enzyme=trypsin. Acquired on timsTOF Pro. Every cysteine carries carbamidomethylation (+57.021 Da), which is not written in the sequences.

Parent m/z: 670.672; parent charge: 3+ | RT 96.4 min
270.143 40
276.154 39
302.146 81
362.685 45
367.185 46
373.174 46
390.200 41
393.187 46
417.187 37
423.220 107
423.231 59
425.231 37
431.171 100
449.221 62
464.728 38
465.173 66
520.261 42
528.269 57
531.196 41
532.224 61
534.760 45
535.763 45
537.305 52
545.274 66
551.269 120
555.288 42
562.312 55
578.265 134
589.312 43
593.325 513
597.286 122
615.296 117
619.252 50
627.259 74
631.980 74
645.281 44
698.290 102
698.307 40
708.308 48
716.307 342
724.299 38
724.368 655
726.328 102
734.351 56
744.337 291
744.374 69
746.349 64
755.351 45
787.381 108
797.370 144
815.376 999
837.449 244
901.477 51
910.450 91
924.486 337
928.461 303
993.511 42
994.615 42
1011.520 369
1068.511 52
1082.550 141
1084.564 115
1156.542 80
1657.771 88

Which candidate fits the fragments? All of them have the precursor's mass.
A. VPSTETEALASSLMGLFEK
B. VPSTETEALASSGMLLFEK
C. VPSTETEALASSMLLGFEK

A

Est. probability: 0.99
Identified fragments:
276.15 → y2
362.69 → y6++
390.20 → internal LFE
423.22 → y3
449.22 → internal MGLF
589.31 → y11-H2O++
593.33 → y5
597.29 → b6-H2O
615.30 → b6
724.37 → y6
726.33 → b7-H2O
744.34 → b7
787.38 → a8
797.37 → b8-H2O
815.38 → b8
837.45 → y7
910.45 → b9-H2O
924.49 → y8
928.46 → b9
993.51 → y9-H2O
1011.52 → y9
1068.51 → b11-H2O
1082.55 → y10